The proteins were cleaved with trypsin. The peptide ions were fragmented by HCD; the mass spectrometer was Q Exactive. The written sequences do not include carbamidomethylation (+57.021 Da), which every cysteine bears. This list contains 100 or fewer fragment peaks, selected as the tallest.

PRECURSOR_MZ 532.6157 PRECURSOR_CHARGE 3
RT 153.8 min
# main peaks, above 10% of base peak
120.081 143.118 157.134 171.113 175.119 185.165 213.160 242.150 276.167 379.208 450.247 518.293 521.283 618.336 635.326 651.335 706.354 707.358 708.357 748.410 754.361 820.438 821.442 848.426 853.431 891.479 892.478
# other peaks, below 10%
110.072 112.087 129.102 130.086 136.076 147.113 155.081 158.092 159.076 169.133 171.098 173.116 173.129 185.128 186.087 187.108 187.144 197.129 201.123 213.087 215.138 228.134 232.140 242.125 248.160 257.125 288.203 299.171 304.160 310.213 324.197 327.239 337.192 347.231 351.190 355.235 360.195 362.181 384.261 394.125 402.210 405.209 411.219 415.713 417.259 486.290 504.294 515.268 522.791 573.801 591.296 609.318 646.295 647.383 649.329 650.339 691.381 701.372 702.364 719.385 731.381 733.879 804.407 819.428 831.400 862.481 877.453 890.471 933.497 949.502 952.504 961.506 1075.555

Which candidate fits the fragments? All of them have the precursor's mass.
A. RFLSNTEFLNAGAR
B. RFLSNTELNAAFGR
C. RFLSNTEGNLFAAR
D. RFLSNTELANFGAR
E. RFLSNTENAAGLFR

Result: B, RFLSNTELNAAFGR. b and y ions matched: 9 for A, 18 for B, 10 for C, 13 for D and 9 for E.

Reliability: 0.99
Annotated peaks: y6 = 635.33, b7 = 848.43, y4 = 450.25, y5 = 521.28, y7 = 748.41, y1 = 175.12, imm. F = 120.08, b5 = 618.34, y3 = 379.21, b6 = 719.39, b6-H2O = 701.37, b7-H2O++ = 415.71, b3 = 417.26, b4 = 504.29, b6-H2O++ = 351.19, y2 = 232.14, y1-NH3 = 158.09, y7-NH3 = 731.38, b8 = 961.51, int. LNA = 299.17, b7-NH3 = 831.40, b10++ = 573.80, b6++ = 360.20, int. NAA = 257.13, y3-NH3 = 362.18, y8 = 877.45, b9 = 1075.56, b11++ = 609.32, imm. R-NH3 = 112.09